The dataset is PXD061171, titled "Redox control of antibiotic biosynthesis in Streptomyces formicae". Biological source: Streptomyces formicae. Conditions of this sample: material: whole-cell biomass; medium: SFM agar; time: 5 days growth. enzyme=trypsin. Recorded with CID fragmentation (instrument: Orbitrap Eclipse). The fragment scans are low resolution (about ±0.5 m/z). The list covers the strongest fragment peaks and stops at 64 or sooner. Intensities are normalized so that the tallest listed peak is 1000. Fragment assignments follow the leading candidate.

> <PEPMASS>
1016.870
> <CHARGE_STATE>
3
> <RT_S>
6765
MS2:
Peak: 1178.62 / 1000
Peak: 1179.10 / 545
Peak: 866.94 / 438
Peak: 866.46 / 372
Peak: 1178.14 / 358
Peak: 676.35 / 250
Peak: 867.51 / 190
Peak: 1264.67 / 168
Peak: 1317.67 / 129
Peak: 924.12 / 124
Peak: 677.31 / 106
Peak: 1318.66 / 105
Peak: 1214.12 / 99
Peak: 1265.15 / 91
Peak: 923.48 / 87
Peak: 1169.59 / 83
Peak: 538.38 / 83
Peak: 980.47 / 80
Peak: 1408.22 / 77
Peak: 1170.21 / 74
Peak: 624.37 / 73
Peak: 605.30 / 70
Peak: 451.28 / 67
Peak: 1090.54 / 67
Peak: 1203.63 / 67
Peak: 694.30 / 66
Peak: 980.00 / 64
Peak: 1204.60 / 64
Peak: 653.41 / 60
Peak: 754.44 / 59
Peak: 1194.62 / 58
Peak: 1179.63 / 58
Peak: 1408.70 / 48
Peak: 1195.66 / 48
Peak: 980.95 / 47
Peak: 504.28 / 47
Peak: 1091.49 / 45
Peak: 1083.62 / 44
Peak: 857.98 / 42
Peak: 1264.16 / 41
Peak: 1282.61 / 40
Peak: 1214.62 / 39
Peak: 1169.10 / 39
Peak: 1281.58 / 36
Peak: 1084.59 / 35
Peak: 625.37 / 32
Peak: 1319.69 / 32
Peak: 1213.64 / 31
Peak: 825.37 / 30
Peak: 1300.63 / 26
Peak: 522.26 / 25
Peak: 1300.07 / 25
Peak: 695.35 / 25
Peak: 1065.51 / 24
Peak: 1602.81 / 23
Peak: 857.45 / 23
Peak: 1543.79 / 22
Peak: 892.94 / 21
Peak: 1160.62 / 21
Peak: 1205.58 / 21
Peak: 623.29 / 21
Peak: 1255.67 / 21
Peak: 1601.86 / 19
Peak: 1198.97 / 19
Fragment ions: 451.28 y(1)+, 504.28 b(5)-H2O+, 522.26 b(5)+, 538.38 y(2)+, 605.30 b(6)-H2O+, 623.29 b(6)+, 653.41 y(3)+, 676.35 b(7)-H2O+, 677.31 b(7)-H2O+ iso1, 694.30 b(7)+, 695.35 b(7)+ iso1, 754.44 y(4)+, 825.37 y(5)+, 866.94 y(13)++, 923.48 y(14)++, 980.00 y(15)++, 1090.54 b(11)+, 1091.49 b(11)+ iso1, 1169.59 y(19)-NH3++ or y(19)-H2O++, 1178.62 y(19)++, 1203.63 b(12)+, 1204.60 b(12)+ iso1, 1214.12 y(20)++, 1264.67 y(21)++, 1300.63 b(13)-NH3+, 1317.67 b(13)+, 1318.66 b(13)+ iso1
Sequences that fit: {"M[+15.9949]SSSITAPEGIINPPIDELLEATDSK[+304.2071]": 0.90}
Chemical formula: C125[13C]7H219N29[15N]2O48S
Intensity explained: 54%
Protein match: DNA-directed RNA polymerase subunit omega (rpoZ, A0A291Q3J2)
Protein positions: 1-26
Observed mass: 3047.588 Da
Residues whose order the peaks leave open: M1-I5, P8-I11, P14-E21